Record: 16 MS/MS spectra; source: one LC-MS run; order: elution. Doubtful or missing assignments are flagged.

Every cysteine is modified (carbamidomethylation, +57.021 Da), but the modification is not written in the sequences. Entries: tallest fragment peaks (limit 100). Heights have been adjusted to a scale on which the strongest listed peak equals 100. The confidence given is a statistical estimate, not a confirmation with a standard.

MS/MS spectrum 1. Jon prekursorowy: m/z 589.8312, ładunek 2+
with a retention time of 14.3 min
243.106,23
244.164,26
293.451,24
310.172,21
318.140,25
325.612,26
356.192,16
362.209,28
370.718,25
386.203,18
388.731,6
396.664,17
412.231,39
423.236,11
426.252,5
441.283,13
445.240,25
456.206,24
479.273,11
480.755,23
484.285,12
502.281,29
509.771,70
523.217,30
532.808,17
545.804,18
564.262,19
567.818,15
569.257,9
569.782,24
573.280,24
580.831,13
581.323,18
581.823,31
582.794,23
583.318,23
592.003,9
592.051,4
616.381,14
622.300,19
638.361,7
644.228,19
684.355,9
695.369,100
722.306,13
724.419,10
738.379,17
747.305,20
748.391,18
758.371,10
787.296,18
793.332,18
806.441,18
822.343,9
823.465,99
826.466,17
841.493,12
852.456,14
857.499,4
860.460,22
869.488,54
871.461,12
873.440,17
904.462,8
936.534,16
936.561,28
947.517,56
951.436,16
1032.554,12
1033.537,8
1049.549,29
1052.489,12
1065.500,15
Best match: GGQIKGNITYK
Certainty: 99%
Competing matches: none in contention
Chemical formula: C52H87N15O16
Calculated monoisotopic mass: 1177.6455 Da
Precursor mass error: +2.0 ppm
Neutral mass: 1177.648 Da
Order not shown by the fragments: N7-T9
Labelled peaks: b3 at 243.106; y2 at 310.172; b4 at 356.192; int(GNIT) at 386.203; y7++ at 412.231; b5 at 484.285; y9++ at 532.808; prec-H2O++ at 580.831; prec-NH3++ at 581.323; y5 at 638.361; y6 at 695.369; y7-NH3 at 806.441; y7 at 823.465; a9 at 841.493; b9-NH3 at 852.456; b9 at 869.488; y8 at 936.561; b10 at 1032.554

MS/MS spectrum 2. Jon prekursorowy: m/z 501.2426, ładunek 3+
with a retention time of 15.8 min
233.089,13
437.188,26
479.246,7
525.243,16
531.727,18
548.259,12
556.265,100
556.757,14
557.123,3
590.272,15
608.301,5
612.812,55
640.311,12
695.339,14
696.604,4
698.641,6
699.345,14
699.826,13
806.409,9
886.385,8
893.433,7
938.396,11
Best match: NYLSNRNYSTNR
Certainty: 90%
Competing matches: none in contention
Chemical formula: C62H96N22O22
Calculated monoisotopic mass: 1500.7070 Da
Precursor mass error: -0.7 ppm
Neutral mass: 1500.706 Da
Order not shown by the fragments: N1-Y2, S4-N7, Y8-S9, T10-R12
Labelled peaks: int(NRNY) at 548.259; y9++ at 556.265; b9++ at 556.757; y10++ at 612.812; y5 at 640.311; y7-NH3 at 893.433

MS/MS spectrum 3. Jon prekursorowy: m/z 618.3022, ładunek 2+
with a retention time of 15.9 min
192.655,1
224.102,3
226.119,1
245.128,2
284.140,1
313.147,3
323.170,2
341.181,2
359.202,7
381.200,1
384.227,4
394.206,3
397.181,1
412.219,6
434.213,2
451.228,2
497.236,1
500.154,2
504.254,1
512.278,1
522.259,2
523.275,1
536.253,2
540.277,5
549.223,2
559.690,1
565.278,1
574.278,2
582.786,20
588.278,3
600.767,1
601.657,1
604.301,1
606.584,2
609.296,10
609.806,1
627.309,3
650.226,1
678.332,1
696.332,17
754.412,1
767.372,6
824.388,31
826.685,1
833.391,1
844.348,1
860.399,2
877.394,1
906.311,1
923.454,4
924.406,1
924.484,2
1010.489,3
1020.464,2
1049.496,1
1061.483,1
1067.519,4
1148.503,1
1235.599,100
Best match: APGSVGASSYPSR
Certainty: 99%
Competing matches: none in contention
Chemical formula: C52H82N16O19
Calculated monoisotopic mass: 1234.5942 Da
Precursor mass error: -3.5 ppm
Neutral mass: 1234.590 Da
Order not shown by the fragments: P11-S12
Labelled peaks: b3 at 226.119; y2-NH3 at 245.128; b4 at 313.147; int(PGSV) at 341.181; y3 at 359.202; a5 at 384.227; b5-H2O at 394.206; b5 at 412.219; b6-H2O at 451.228; y10-NH3++ at 497.236; y4-H2O at 504.254; y4 at 522.259; b7 at 540.277; y12-NH3++ at 574.278; y12++ at 582.786; y5 at 609.296; b8 at 627.309; y6-H2O at 678.332; y6 at 696.332; y7 at 767.372; y8 at 824.388; b10 at 877.394; y9 at 923.454; y10 at 1010.489; y11-H2O at 1049.496; b12 at 1061.483; y11 at 1067.519; prec at 1235.599

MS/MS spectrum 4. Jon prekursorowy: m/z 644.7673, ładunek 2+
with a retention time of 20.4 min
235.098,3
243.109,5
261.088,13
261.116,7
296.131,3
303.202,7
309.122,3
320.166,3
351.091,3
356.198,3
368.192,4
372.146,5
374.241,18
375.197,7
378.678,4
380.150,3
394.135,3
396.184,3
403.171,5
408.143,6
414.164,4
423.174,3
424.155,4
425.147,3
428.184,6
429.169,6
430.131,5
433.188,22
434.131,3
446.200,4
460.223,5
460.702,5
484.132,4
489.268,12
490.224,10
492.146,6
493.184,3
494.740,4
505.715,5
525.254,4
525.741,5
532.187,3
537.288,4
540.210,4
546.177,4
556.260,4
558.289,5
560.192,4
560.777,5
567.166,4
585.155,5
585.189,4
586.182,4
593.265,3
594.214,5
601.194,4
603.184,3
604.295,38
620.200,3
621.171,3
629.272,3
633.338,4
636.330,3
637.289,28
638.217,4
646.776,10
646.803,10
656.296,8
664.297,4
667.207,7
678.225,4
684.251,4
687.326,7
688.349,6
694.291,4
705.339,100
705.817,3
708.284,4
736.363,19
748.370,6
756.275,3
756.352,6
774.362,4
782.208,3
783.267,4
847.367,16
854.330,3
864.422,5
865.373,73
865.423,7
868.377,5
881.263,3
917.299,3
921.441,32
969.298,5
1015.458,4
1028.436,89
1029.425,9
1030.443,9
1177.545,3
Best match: EMYCTDDAGVK
Certainty: 99%
Competing matches: none in contention
Chemical formula: C52H81N13O21S2
Calculated monoisotopic mass: 1287.5111 Da
Precursor mass error: +6.9 ppm
Neutral mass: 1287.520 Da
Order not shown by the fragments: E1-M2, G9-K11
Labelled peaks: b2 at 261.088; y3 at 303.202; y4 at 374.241; b3 at 424.155; int(YCT) at 425.147; y8++ at 433.188; y5 at 489.268; y9-H2O++ at 505.715; y6 at 604.295; y7-H2O at 687.326; y7 at 705.339; y8-H2O at 847.367; y8 at 865.373; y9 at 1028.436

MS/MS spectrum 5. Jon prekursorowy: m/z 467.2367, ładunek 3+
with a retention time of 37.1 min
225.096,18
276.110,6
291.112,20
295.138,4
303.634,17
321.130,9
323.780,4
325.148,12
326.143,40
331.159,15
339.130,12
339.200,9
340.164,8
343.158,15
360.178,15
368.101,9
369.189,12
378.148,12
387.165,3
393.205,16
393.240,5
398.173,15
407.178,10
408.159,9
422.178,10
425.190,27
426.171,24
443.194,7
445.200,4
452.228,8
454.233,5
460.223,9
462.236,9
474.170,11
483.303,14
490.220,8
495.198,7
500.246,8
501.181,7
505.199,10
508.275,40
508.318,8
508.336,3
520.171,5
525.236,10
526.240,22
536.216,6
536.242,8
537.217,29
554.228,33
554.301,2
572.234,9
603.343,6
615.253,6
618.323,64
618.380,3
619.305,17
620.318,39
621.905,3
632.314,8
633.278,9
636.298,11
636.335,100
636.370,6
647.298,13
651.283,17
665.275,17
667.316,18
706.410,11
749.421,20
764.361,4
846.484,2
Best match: SNHSQPIQDVFK
Certainty: 90%
Competing matches: none in contention
Chemical formula: C61H94N18O20
Calculated monoisotopic mass: 1398.6892 Da
Precursor mass error: -0.6 ppm
Neutral mass: 1398.688 Da
Order not shown by the fragments: S1-S4, D9-K12
Labelled peaks: b3-H2O at 321.130; b6++ at 326.143; int(QPI) at 339.200; int(QDV) at 343.158; b4-H2O at 408.159; b4 at 426.171; y4 at 508.275; a5 at 526.240; b5-H2O at 536.216; b5 at 554.228; y5-H2O at 618.323; y5-NH3 at 619.305; b6-H2O at 633.278; y5 at 636.335; b6 at 651.283; y6 at 749.421; b7 at 764.361; y7 at 846.484

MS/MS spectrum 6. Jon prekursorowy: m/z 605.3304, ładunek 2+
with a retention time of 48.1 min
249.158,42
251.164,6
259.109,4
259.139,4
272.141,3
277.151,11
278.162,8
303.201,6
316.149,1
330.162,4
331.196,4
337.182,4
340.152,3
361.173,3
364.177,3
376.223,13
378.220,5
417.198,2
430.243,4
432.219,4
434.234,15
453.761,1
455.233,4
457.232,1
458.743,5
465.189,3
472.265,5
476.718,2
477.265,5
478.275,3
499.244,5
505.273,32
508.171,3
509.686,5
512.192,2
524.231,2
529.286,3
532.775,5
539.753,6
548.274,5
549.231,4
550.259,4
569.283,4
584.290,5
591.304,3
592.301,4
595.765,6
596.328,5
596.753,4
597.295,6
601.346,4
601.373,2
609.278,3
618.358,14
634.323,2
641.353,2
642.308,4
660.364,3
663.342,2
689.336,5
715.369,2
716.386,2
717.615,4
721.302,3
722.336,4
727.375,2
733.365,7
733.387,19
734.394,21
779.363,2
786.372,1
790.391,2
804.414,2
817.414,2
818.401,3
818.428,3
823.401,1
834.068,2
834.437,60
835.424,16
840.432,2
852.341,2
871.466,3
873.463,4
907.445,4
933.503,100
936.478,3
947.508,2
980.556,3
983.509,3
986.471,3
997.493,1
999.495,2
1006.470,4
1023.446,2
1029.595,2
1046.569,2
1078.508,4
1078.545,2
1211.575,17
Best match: YIVTDIAGTTR
Certainty: 99%
Competing matches: none in contention
Chemical formula: C53H88N14O18
Calculated monoisotopic mass: 1208.6401 Da
Precursor mass error: +5.1 ppm
Neutral mass: 1208.646 Da
Order not shown by the fragments: G8-R11
Labelled peaks: a2 at 249.158; b2-H2O at 259.139; b2 at 277.151; int(VTD) at 316.149; b3 at 376.223; y4 at 434.234; y9-NH3++ at 458.743; b4 at 477.265; y5 at 505.273; b5 at 592.301; prec-H2O++ at 596.328; y6 at 618.358; y7-H2O at 715.369; y7 at 733.387; y8-NH3 at 817.414; y8 at 834.437; y9 at 933.503; y10 at 1046.569

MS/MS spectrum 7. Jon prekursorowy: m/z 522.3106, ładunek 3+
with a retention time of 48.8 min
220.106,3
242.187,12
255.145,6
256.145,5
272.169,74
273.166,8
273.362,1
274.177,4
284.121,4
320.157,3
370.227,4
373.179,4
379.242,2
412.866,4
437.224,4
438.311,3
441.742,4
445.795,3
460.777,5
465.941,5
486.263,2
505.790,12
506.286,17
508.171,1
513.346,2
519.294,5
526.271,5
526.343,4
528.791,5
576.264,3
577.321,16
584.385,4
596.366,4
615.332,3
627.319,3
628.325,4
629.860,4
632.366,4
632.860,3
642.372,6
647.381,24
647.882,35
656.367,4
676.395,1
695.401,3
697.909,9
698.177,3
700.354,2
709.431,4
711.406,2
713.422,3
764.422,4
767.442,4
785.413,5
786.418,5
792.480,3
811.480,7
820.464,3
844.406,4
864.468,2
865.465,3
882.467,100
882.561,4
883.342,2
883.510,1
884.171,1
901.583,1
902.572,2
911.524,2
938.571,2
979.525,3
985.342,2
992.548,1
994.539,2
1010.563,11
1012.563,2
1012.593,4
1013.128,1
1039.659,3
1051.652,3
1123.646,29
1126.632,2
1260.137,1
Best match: GILKPEGLLTRDPR
Certainty: 90%
Competing matches: none in contention
Chemical formula: C69H121N21O20
Calculated monoisotopic mass: 1563.9097 Da
Precursor mass error: +0.2 ppm
Neutral mass: 1563.910 Da
Order not shown by the fragments: G1-I2, L3-K4, E6-G7, L8-D12, P13-R14
Labelled peaks: y2-NH3 at 255.145; y2 at 272.169; int(PEG) at 284.121; int(TRD) at 373.179; int(LTRD) at 486.263; y4-NH3 at 526.271; y9++ at 528.791; y10++ at 577.321; y5-NH3 at 627.319; y11-H2O++ at 632.366; y11-NH3++ at 632.860; b12++ at 647.381; b12++ 13C at 647.882; b7 at 695.401; y12++ at 697.909

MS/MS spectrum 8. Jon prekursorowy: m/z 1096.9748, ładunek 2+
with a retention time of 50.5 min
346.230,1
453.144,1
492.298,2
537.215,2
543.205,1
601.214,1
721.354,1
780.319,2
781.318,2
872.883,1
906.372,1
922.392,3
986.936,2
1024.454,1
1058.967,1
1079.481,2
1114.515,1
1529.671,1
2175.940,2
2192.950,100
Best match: YGQTSQDAAGTNDYNDFGIR
Certainty: 90%
Competing matches: none in contention
Chemical formula: C92H133N27O36
Calculated monoisotopic mass: 2191.9407 Da
Precursor mass error: -2.6 ppm
Neutral mass: 2191.935 Da
Order not shown by the fragments: Y1-G2, Q3-D7, G10-D16, F17-R20
Labelled peaks: y4 at 492.298; b7 at 780.319; b9 at 922.392; y18++ at 986.936; prec at 2192.950

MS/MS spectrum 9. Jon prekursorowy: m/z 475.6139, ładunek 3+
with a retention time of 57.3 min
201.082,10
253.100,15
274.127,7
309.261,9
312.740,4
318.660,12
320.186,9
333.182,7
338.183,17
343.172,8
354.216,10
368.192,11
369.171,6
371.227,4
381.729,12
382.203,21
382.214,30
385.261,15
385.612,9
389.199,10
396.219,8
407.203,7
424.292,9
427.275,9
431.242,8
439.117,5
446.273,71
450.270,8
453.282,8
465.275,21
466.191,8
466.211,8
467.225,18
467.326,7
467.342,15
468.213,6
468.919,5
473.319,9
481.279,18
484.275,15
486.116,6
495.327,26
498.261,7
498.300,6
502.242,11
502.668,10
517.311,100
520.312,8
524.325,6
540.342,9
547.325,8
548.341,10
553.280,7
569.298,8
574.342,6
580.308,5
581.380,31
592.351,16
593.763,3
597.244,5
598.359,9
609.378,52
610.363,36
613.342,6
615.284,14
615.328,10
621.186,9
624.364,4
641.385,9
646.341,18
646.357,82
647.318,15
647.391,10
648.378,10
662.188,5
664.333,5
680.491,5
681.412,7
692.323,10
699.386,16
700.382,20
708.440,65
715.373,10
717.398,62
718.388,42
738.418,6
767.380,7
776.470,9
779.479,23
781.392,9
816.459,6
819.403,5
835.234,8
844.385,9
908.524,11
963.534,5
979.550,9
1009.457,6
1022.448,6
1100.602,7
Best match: KVPVANVAEALTGR
Certainty: 99%
Competing matches: none in contention
Chemical formula: C62H109N19O19
Calculated monoisotopic mass: 1423.8147 Da
Precursor mass error: +3.6 ppm
Neutral mass: 1423.820 Da
Order not shown by the fragments: K1-P3, T12-R14
Labelled peaks: y3 at 333.182; b8-NH3++ at 381.729; b4 at 424.292; y4 at 446.273; b10-H2O++ at 481.279; b5 at 495.327; y5 at 517.311; a6 at 581.380; b6-NH3 at 592.351; b6 at 609.378; y6 at 646.357; y7-H2O at 699.386; b7 at 708.440; y7 at 717.398; b8 at 779.479; y8 at 816.459; b9 at 908.524; b10 at 979.550; y11 at 1100.602

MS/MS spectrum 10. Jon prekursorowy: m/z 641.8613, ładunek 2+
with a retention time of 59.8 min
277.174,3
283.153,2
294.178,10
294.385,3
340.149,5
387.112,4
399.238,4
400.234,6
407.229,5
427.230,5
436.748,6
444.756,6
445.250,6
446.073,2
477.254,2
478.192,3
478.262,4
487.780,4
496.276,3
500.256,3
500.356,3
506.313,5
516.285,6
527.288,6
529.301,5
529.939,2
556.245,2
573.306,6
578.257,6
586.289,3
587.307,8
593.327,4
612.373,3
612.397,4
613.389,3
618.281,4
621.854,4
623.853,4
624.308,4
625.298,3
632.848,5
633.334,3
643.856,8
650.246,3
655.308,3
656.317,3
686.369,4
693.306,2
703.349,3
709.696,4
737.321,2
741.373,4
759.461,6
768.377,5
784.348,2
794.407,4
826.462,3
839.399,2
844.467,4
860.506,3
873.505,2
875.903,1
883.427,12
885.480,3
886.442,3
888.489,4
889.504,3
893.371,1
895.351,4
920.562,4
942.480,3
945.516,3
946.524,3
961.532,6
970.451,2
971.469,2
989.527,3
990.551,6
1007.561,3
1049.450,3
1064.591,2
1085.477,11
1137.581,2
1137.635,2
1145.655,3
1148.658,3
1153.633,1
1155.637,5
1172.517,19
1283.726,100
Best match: RIEQLFTTFK
Certainty: 90%
Competing matches: none in contention
Chemical formula: C60H95N15O16
Calculated monoisotopic mass: 1281.7081 Da
Precursor mass error: -0.1 ppm
Neutral mass: 1281.708 Da
Order not shown by the fragments: R1-E3, L5-F6, F9-K10
Labelled peaks: y2 at 294.178; b3 at 399.238; b7++ at 444.756; y4-H2O at 478.262; y4 at 496.276; b4 at 527.288; prec-H2O++ at 632.848; prec-NH3++ at 633.334; b7 at 888.489; b8 at 989.527

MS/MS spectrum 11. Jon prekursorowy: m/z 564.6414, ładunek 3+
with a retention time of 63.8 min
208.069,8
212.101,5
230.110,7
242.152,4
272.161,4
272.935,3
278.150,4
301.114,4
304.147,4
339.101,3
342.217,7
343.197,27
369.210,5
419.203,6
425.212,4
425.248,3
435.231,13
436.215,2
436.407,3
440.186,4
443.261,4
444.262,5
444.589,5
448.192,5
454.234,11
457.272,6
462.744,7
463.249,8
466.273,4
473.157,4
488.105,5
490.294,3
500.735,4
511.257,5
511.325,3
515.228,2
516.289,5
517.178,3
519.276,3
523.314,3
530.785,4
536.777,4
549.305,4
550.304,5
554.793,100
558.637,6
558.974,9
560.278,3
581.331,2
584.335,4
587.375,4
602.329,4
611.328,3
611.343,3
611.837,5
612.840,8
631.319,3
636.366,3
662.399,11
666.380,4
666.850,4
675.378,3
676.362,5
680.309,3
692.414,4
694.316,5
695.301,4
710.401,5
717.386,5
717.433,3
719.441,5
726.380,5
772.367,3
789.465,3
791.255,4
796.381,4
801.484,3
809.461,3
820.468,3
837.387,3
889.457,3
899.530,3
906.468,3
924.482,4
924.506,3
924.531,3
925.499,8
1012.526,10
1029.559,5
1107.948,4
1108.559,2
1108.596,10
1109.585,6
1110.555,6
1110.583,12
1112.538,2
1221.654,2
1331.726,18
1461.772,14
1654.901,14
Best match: AGLTQIPSDFVKPYR
Certainty: 99%
Competing matches: none in contention
Chemical formula: C78H122N20O22
Calculated monoisotopic mass: 1690.9043 Da
Precursor mass error: -1.1 ppm
Neutral mass: 1690.902 Da
Order not shown by the fragments: A1-L3, P7-S8, V11-K12, P13-R15
Labelled peaks: int(TQ-H2O) at 212.101; int(TQ) at 230.110; b3 at 242.152; b4 at 343.197; y3 at 435.231; b5-NH3 at 454.234; y7++ at 462.744; y9++ at 554.793; prec-H2O+++ at 558.637; prec-NH3+++ at 558.974; b6 at 584.335; y10-H2O++ at 602.329; y10++ at 611.328; y5 at 662.399; y11-NH3++ at 666.850; y12-NH3++ at 717.386; y6 at 809.461; y7-H2O at 906.468; y7 at 924.482; b10-H2O at 1012.526; y9 at 1108.596; b11-NH3 at 1112.538; y10 at 1221.654; y11-H2O at 1331.726

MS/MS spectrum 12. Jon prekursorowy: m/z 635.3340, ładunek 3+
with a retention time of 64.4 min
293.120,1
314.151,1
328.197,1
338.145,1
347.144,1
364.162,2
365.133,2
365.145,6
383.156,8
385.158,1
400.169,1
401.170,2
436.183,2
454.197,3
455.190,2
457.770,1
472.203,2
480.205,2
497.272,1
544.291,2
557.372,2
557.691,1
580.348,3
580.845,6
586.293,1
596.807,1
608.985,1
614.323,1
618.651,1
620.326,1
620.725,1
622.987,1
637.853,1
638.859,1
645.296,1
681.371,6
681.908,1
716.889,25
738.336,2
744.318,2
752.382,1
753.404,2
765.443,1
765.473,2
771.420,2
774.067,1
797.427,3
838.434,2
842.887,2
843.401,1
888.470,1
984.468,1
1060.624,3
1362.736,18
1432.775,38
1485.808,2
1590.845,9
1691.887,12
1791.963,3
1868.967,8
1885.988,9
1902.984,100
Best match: (pyro)-QTTSAASDVFMARPILGR
Certainty: 90%
Competing matches: none in contention
Chemical formula: C82H134N24O26S
Calculated monoisotopic mass: 1902.9622 Da
Precursor mass error: +9.4 ppm
Neutral mass: 1902.980 Da
Order not shown by the fragments: Q1-T2, F10-R18
Labelled peaks: y3-NH3 at 328.197; b4-H2O at 383.156; b4 at 401.170; b5-H2O at 454.197; b5 at 472.203; y10++ at 580.348; y11++ at 637.853; y12++ at 681.371; y13++ at 716.889; y7-NH3 at 765.473; y17-NH3++ at 888.470; y9 at 1060.624; y13 at 1432.775; y14-H2O at 1485.808; y15 at 1590.845; y16 at 1691.887

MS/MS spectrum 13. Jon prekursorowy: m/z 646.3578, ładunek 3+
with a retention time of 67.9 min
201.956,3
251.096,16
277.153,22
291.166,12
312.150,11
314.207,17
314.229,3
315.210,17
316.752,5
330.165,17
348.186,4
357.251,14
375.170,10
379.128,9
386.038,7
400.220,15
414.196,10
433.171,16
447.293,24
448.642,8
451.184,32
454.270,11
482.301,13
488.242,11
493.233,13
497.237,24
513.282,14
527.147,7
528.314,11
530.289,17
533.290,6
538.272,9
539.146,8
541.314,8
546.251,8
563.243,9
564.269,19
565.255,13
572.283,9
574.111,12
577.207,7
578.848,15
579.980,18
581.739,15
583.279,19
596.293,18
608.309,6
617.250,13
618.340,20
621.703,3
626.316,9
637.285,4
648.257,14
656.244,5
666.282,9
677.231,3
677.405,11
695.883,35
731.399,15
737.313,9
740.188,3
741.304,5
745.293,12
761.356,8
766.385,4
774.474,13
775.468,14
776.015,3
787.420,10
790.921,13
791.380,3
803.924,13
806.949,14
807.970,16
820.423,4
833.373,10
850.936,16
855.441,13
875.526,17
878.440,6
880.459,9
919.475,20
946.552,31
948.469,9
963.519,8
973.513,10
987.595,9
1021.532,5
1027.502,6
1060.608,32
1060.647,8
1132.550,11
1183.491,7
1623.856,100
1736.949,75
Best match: SLIYATDINATVLDTAKK
Certainty: 90%
Competing matches: none in contention
Chemical formula: C86H145N21O29
Calculated monoisotopic mass: 1936.0517 Da
Precursor mass error: -0.1 ppm
Neutral mass: 1936.052 Da
Order not shown by the fragments: S1-L2, Y4-I8, V12-D14, T15-K18
Labelled peaks: b3 at 314.207; int(TDI) at 330.165; int(INAT) at 400.220; y4 at 447.293; int(YATD) at 451.184; b5-H2O at 530.289; y7 at 774.474; y15-NH3++ at 803.924; y8 at 875.526; y9 at 946.552; b9-H2O at 973.513; y10 at 1060.608; y15 at 1623.856; y16 at 1736.949

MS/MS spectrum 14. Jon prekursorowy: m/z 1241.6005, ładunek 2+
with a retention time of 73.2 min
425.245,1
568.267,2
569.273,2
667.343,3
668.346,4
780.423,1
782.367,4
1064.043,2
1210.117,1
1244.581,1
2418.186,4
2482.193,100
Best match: GNADPIVDPSQFSVM(ox)QTNFGITK
Certainty: 60%
Competing matches: none in contention
Neutral mass: 2481.186 Da
Labelled peaks: b6 at 568.267; b7 at 667.343; y7 at 780.423; b8 at 782.367; prec at 2482.193

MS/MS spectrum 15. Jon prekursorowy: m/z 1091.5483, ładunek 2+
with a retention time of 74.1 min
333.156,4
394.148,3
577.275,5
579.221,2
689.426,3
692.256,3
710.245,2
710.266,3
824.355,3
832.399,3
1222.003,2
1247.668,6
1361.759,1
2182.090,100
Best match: DMFGQMIIAEDNKIVTTGAK
Certainty: 60%
Competing matches: none in contention
Neutral mass: 2181.082 Da
Labelled peaks: b3 at 394.148; b5 at 579.221; y7 at 689.426; b6-H2O at 692.256; b6 at 710.266; prec at 2182.090

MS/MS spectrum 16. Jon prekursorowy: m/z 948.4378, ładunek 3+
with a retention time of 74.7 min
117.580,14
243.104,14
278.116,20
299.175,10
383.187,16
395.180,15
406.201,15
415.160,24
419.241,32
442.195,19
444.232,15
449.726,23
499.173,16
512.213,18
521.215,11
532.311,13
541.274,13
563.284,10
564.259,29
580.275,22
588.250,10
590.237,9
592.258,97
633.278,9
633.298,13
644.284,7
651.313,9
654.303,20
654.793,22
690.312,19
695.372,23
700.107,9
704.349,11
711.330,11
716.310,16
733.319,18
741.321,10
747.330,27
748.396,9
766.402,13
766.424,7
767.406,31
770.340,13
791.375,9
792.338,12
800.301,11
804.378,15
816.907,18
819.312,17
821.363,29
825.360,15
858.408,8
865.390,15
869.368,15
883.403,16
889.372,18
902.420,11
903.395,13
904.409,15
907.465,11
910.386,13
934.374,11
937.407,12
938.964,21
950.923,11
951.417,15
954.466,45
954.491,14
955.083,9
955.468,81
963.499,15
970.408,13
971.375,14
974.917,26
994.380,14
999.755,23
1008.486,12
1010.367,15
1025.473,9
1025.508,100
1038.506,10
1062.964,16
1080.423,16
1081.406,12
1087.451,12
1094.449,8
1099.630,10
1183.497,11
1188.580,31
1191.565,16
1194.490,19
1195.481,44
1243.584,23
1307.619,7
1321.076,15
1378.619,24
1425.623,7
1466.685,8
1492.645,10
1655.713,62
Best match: IADEYSGTDAGNLANYYAGMAYLNTGK
Certainty: 90%
Competing matches: none in contention
Chemical formula: C124H183N31O44S
Calculated monoisotopic mass: 2842.2756 Da
Precursor mass error: +5.6 ppm
Neutral mass: 2842.292 Da
Order not shown by the fragments: I1-Y5, S6-N12, L13-A14, G19-M20, L23-K27
Labelled peaks: int(ANYY) at 512.213; y5 at 532.311; b5 at 592.258; y6 at 695.372; y7-H2O at 748.396; y7 at 766.402; y17-NH3++ at 902.420; b9-H2O at 934.374; y9 at 954.466; y10-NH3 at 1008.486; y10 at 1025.508; y11 at 1188.580; b12 at 1194.490; y25-H2O++ at 1321.076; b14 at 1378.619; b15 at 1492.645; b16 at 1655.713

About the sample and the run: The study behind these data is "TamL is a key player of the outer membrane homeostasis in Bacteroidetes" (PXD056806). The specimen is from Flavobacterium johnsoniae. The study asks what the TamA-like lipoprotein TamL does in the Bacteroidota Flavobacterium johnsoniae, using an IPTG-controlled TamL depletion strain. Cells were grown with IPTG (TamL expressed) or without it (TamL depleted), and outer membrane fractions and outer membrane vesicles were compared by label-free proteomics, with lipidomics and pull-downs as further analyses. Outer membrane or OMV proteins digested by FASP with trypsin; nanoLC (C18 Aurora 25 cm, 60 min gradient) on timsTOF Pro with DDA-PASEF. Sample details: medium: CYE medium. Protein cleavage by trypsin. Which instrument? timsTOF Pro.